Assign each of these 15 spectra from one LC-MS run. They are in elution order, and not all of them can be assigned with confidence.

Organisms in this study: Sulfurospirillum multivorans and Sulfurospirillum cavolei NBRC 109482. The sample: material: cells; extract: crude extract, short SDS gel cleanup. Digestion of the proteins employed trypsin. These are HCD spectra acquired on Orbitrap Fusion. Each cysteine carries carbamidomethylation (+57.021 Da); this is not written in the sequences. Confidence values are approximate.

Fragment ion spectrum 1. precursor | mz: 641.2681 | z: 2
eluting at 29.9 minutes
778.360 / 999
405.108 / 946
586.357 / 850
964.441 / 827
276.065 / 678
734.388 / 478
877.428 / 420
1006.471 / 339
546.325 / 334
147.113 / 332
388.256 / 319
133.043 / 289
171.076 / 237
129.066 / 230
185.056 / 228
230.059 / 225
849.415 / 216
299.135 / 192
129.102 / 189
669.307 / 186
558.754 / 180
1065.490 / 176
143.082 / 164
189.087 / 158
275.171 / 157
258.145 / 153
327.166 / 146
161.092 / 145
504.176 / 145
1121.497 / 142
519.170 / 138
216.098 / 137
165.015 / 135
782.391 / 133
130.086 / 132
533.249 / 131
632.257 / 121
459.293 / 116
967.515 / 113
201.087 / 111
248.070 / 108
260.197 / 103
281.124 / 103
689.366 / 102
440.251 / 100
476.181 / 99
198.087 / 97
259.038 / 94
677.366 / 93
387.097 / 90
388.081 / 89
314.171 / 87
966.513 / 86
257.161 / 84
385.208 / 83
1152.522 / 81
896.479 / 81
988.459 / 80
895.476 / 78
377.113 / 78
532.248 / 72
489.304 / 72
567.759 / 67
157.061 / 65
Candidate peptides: unidentified

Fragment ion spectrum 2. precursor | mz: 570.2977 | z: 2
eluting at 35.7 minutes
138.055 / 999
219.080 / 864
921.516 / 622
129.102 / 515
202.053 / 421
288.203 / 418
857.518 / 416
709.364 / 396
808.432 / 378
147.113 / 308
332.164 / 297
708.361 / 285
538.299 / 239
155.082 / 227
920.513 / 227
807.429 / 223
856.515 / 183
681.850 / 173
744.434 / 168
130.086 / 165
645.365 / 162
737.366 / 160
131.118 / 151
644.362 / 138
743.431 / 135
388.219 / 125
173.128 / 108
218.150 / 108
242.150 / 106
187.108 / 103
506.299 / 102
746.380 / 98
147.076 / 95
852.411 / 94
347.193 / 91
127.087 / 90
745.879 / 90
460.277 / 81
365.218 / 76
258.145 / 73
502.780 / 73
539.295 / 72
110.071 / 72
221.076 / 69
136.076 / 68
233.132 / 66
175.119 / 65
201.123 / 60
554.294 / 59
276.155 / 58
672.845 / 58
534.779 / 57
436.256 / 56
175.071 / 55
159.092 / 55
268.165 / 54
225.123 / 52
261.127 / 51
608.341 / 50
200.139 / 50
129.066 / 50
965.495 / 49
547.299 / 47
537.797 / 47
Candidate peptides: no confident match

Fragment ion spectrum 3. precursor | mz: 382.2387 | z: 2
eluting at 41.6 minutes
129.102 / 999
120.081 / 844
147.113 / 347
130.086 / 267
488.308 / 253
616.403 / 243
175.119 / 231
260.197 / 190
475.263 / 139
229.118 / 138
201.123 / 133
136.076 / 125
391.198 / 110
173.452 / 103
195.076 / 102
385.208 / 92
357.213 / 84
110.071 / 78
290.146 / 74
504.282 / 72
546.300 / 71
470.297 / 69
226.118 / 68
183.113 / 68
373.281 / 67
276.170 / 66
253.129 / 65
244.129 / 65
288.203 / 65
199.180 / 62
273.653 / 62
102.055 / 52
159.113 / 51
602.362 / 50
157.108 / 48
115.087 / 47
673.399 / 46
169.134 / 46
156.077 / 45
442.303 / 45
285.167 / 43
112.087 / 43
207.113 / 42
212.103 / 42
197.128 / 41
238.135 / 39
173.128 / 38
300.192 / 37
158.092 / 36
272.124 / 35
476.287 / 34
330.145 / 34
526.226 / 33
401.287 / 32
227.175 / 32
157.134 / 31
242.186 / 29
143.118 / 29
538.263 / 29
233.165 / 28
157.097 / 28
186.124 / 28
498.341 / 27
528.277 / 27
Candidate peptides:
- GYVALLK (prob. 0.30)
- GSVFILK (prob. 0.25)
Annotation (first sequence):
129.102 / 999 (y1-H2O)
120.081 / 844 (none)
147.113 / 347 (y1)
130.086 / 267 (y1-NH3)
488.308 / 253 (none)
616.403 / 243 (none)
175.119 / 231 (none)
260.197 / 190 (y2)
475.263 / 139 (none)
229.118 / 138 (none)
201.123 / 133 (none)
136.076 / 125 (immonium Y)
391.198 / 110 (b4)
173.452 / 103 (none)
195.076 / 102 (none)
385.208 / 92 (none)
357.213 / 84 (none)
110.071 / 78 (none)
290.146 / 74 (none)
504.282 / 72 (b5)
546.300 / 71 (none)
470.297 / 69 (none)
226.118 / 68 (none)
183.113 / 68 (none)
373.281 / 67 (y3)
276.170 / 66 (none)
253.129 / 65 (none)
244.129 / 65 (none)
288.203 / 65 (none)
199.180 / 62 (none)
273.653 / 62 (none)
102.055 / 52 (none)
159.113 / 51 (none)
602.362 / 50 (none)
157.108 / 48 (none)
115.087 / 47 (none)
673.399 / 46 (none)
169.134 / 46 (none)
156.077 / 45 (none)
442.303 / 45 (none)
285.167 / 43 (none)
112.087 / 43 (none)
207.113 / 42 (none)
212.103 / 42 (none)
197.128 / 41 (none)
238.135 / 39 (none)
173.128 / 38 (none)
300.192 / 37 (none)
158.092 / 36 (none)
272.124 / 35 (none)
476.287 / 34 (a5)
330.145 / 34 (none)
526.226 / 33 (none)
401.287 / 32 (none)
227.175 / 32 (none)
157.134 / 31 (none)
242.186 / 29 (y2-H2O)
143.118 / 29 (none)
538.263 / 29 (none)
233.165 / 28 (none)
157.097 / 28 (none)
186.124 / 28 (none)
498.341 / 27 (none)
528.277 / 27 (none)

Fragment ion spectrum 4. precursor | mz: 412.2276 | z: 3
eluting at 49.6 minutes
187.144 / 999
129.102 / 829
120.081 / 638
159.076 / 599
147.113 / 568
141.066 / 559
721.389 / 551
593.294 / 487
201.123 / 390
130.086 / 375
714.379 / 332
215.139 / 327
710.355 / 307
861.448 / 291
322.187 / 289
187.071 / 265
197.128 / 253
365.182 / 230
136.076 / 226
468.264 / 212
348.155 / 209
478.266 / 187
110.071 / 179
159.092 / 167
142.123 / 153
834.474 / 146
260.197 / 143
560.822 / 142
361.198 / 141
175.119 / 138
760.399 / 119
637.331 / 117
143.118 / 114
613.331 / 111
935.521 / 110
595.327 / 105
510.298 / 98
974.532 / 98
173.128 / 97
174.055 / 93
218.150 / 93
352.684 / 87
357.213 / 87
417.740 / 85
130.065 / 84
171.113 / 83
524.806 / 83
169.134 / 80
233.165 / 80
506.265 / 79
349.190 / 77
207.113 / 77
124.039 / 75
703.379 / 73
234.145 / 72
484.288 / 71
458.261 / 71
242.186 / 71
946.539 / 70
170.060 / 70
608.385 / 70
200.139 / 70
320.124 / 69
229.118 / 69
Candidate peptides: none found

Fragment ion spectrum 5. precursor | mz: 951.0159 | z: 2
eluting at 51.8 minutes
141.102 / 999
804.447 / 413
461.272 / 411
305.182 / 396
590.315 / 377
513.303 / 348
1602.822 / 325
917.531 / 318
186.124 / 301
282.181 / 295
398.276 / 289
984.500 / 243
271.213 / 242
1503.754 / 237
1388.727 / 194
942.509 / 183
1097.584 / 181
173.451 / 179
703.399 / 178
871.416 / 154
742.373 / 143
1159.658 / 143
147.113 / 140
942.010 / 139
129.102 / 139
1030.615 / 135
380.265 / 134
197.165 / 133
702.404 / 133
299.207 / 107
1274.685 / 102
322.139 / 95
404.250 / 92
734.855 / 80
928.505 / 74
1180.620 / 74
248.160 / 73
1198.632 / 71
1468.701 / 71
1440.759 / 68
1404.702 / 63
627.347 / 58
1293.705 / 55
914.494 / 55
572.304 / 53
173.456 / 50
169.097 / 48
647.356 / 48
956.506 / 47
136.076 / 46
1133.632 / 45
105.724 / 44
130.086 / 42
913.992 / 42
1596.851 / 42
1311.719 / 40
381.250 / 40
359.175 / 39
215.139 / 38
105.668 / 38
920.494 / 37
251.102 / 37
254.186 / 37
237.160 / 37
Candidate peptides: no peptide assigned

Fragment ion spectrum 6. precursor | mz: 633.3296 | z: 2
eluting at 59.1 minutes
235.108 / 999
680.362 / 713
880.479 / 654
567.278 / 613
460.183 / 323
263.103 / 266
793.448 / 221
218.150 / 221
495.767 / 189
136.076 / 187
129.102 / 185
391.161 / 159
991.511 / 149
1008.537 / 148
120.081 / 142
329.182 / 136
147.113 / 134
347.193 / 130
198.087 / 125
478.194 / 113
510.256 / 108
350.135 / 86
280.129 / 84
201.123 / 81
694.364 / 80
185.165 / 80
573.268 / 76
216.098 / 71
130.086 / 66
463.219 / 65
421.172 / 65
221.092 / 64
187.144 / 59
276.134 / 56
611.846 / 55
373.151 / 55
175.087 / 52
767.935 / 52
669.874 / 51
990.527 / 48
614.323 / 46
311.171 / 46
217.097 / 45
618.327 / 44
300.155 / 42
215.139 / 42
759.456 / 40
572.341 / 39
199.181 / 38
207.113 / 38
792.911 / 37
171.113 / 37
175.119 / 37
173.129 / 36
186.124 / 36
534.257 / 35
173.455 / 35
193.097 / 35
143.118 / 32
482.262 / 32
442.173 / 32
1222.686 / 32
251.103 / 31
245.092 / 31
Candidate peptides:
- ISQDVRDYAAK (prob. 0.30)
Annotation:
235.108 / 999 (none)
680.362 / 713 (none)
880.479 / 654 (none)
567.278 / 613 (y5)
460.183 / 323 (none)
263.103 / 266 (none)
793.448 / 221 (none)
218.150 / 221 (y2)
495.767 / 189 (none)
136.076 / 187 (immonium Y)
129.102 / 185 (y1-H2O)
391.161 / 159 (none)
991.511 / 149 (none)
1008.537 / 148 (none)
120.081 / 142 (none)
329.182 / 136 (b3)
147.113 / 134 (y1)
347.193 / 130 (none)
198.087 / 125 (none)
478.194 / 113 (none)
510.256 / 108 (none)
350.135 / 86 (none)
280.129 / 84 (none)
201.123 / 81 (b2)
694.364 / 80 (none)
185.165 / 80 (none)
573.268 / 76 (none)
216.098 / 71 (none)
130.086 / 66 (y1-NH3)
463.219 / 65 (none)
421.172 / 65 (none)
221.092 / 64 (none)
187.144 / 59 (none)
276.134 / 56 (none)
611.846 / 55 (none)
373.151 / 55 (none)
175.087 / 52 (none)
767.935 / 52 (none)
669.874 / 51 (none)
990.527 / 48 (none)
614.323 / 46 (none)
311.171 / 46 (b3-H2O)
217.097 / 45 (none)
618.327 / 44 (none)
300.155 / 42 (none)
215.139 / 42 (none)
759.456 / 40 (none)
572.341 / 39 (none)
199.181 / 38 (none)
207.113 / 38 (none)
792.911 / 37 (none)
171.113 / 37 (none)
175.119 / 37 (none)
173.129 / 36 (a2)
186.124 / 36 (none)
534.257 / 35 (none)
173.455 / 35 (none)
193.097 / 35 (none)
143.118 / 32 (none)
482.262 / 32 (none)
442.173 / 32 (none)
1222.686 / 32 (none)
251.103 / 31 (none)
245.092 / 31 (none)

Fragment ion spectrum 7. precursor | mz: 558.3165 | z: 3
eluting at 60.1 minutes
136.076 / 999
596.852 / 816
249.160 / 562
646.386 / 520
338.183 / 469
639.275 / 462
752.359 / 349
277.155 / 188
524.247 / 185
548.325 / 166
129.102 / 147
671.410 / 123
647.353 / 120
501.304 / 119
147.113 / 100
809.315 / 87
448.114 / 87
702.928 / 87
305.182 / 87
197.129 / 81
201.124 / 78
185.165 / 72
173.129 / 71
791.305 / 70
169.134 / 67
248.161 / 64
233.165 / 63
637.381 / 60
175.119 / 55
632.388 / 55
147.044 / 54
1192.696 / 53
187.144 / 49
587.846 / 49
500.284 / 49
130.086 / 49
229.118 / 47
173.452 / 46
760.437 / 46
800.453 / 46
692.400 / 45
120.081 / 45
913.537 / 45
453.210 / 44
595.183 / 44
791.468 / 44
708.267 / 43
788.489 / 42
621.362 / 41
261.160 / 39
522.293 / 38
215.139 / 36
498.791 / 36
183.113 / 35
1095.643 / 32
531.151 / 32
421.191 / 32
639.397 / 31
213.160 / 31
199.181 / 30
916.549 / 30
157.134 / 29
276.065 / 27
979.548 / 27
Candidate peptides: no reliable match
Seems to contain ions of: LFCDGDTIIDADYR [z=3] - y1 175.119, b2 261.160, y2 338.183, b3 421.191, y3 453.210, y4 524.247, y5 639.275, b6 708.267, y6 752.359, b7 809.315

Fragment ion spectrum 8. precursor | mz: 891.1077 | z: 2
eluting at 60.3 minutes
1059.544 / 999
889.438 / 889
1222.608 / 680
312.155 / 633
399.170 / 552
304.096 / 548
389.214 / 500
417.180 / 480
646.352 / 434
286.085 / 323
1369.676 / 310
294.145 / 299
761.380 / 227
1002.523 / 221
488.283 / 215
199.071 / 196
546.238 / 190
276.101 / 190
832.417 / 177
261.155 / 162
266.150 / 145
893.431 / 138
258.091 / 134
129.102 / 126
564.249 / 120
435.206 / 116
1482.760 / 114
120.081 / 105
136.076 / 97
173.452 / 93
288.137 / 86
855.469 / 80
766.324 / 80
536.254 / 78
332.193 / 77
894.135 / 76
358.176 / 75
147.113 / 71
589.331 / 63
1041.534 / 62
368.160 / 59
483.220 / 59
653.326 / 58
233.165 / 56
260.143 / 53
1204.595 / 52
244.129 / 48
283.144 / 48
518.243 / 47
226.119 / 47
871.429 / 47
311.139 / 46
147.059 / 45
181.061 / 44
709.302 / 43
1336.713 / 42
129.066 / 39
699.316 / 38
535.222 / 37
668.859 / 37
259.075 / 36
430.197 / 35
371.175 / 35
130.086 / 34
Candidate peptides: no confident match

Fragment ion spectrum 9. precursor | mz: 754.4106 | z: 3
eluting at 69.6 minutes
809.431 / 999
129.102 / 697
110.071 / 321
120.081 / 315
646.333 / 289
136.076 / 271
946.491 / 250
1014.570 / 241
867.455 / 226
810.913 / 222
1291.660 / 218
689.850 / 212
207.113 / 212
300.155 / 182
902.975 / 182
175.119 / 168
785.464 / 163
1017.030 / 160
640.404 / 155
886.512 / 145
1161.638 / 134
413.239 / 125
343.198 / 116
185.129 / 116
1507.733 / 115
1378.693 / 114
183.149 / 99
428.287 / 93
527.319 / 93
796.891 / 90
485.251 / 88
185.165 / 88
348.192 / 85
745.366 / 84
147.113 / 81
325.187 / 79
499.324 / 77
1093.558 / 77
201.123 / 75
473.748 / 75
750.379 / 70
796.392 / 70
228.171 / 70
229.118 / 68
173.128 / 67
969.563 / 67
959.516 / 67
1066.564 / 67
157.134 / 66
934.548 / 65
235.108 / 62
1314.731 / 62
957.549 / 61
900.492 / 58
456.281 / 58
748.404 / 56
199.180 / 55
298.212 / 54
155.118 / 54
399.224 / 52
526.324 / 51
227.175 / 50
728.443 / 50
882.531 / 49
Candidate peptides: no peptide assigned
Seems to contain ions of: KVDLALIESPTFHPNIFYR [z=3] - y1 175.119, b2 228.171, b3 343.198, b4 456.281, y3 485.251, b5 527.319, b6 640.404, y6 809.431, b8 882.531, y7 946.491, b9 969.563, y8 1093.558, y10 1291.660, b12 1314.731, y11 1378.693, y12 1507.733

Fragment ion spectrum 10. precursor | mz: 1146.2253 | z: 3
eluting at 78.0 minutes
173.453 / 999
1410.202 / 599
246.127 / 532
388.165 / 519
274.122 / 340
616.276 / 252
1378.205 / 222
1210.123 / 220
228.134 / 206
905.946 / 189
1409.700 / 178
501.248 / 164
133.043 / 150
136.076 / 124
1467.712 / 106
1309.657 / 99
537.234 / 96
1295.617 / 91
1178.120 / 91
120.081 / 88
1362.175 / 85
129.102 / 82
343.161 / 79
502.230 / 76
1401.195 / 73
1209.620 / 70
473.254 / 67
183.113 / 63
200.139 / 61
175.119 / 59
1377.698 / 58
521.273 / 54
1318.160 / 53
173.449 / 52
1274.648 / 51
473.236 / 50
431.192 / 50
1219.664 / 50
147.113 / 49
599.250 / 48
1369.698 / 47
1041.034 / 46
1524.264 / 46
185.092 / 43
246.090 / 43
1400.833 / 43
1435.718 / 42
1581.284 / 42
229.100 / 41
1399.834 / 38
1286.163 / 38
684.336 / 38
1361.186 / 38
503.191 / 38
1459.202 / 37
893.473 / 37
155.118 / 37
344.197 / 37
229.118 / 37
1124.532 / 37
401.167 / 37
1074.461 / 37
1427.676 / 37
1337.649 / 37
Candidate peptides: unassigned

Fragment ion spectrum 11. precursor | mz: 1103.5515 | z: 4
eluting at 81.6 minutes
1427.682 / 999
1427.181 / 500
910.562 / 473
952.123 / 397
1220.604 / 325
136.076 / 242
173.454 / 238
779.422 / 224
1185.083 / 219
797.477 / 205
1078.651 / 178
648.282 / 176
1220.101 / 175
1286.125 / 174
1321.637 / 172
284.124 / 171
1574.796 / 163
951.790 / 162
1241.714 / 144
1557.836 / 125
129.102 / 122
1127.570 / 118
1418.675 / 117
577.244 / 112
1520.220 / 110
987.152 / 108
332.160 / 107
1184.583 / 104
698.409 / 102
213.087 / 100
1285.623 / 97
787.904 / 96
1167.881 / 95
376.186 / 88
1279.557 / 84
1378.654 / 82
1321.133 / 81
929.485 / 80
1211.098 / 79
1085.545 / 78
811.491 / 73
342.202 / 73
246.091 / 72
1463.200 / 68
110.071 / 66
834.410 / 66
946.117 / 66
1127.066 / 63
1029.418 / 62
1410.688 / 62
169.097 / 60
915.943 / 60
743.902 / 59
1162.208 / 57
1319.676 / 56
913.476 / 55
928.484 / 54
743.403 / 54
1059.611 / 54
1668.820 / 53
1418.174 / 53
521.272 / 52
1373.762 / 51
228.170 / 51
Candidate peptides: unknown

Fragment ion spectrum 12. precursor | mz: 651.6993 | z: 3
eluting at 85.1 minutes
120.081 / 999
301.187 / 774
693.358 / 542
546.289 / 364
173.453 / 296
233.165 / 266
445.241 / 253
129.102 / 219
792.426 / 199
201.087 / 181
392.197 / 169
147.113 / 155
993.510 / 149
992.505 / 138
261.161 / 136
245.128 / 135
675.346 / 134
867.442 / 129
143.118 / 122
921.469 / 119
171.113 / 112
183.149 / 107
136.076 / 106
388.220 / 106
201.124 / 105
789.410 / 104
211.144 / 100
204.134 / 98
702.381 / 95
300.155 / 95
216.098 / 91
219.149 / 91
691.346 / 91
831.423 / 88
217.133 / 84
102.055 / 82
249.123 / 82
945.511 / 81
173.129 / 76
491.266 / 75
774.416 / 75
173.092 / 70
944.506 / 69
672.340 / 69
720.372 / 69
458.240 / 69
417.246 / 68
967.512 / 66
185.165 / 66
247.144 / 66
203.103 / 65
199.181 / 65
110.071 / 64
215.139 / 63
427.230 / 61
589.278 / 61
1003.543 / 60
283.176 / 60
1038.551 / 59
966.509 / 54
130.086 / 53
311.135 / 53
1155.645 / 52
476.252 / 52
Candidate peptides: no confident match

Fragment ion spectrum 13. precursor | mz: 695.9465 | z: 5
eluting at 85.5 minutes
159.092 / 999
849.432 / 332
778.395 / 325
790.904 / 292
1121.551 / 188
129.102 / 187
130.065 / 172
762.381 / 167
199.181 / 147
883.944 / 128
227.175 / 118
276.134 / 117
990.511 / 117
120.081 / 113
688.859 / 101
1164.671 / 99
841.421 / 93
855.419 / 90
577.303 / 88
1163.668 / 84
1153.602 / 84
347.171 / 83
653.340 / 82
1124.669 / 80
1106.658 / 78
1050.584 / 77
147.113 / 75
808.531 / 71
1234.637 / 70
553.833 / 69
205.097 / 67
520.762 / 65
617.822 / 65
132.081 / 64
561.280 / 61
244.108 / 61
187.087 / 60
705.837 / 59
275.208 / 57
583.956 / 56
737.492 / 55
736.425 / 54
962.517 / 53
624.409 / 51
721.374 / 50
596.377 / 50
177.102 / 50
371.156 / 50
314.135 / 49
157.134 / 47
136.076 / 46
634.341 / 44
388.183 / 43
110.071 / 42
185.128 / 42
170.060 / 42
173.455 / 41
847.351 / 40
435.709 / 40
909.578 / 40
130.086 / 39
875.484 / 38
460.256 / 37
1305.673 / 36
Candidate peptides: none found

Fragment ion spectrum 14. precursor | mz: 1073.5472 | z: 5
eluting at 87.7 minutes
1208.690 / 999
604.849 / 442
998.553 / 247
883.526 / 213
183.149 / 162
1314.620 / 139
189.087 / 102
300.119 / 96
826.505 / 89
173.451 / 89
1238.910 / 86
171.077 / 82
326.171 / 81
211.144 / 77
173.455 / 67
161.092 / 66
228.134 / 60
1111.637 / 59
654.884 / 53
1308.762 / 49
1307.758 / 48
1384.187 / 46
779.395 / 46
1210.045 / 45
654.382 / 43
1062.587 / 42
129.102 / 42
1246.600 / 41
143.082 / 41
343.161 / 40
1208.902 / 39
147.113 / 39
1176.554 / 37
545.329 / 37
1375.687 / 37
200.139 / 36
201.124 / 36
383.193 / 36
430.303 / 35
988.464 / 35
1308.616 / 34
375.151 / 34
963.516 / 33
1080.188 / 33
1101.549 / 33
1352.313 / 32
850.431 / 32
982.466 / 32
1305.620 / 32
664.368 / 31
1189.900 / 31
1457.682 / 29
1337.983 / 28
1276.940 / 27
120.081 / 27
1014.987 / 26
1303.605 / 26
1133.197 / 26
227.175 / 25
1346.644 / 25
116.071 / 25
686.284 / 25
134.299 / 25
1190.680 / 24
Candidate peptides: no confident match

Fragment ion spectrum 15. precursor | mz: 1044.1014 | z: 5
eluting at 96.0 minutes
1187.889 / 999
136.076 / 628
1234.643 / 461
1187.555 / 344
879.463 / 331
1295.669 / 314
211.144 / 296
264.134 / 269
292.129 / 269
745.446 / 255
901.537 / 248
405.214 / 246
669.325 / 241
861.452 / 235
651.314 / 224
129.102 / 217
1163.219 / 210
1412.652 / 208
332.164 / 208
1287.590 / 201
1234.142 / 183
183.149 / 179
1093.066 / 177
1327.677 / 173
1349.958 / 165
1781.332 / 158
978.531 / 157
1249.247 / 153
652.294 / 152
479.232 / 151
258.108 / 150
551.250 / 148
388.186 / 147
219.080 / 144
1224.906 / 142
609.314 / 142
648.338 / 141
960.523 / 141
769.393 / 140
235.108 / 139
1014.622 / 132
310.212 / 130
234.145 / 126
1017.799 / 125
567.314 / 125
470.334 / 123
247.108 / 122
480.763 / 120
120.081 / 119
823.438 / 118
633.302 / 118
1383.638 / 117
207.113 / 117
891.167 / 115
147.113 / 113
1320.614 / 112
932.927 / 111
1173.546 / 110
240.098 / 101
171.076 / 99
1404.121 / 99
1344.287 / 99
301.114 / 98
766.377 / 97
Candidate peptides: no reliable match